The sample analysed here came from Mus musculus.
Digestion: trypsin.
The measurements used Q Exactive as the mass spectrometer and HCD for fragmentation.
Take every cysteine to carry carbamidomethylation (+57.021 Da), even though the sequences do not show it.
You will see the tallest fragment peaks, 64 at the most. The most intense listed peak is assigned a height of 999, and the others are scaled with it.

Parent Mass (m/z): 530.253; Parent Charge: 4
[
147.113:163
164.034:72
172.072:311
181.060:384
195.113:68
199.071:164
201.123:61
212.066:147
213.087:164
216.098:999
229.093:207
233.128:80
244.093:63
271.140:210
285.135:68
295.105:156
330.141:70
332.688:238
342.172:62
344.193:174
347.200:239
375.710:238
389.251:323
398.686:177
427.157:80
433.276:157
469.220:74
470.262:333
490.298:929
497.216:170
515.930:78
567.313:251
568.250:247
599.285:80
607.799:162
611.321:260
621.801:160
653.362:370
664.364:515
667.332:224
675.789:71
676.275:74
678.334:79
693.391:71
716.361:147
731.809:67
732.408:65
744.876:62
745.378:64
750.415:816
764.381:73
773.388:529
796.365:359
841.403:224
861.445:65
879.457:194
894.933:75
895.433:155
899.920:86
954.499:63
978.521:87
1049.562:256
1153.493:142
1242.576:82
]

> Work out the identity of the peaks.
- y1 +K, 147.113
- y2 +K[GG], 389.251
- y3 +T, 490.298
- y4 +Y, 653.362
- y5 +P, 750.415
- y5^2+, 375.710
- y6 +E, 879.457
- y7 +V, 978.521
- y8 +A, 1049.562
- y12^2+, 773.388
- y12^3+, 515.930
- y15^2+ +GGE, 894.933
- b2 +SQ, 216.098
- b3 +N, 330.141
- y5-18, 732.408
- y6-18, 861.445
- y12-18^2+, 764.381
- b2-17, 199.071
- b5-17, 427.157
- b13-18^2+, 675.789
- b13-17^2+, 676.275
- int NG, 172.072
- int PD, 213.087
- int NGG, 229.093
- int GGE, 244.093
- int FH, 285.135
- int TK[GG], 344.193
- int PDFH, 497.216
- int PDFHA, 568.250
- y15^2+ iso1, 895.433

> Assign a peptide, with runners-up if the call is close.
SQNGGEPDFHAVEPYTK[GG]K, 0.99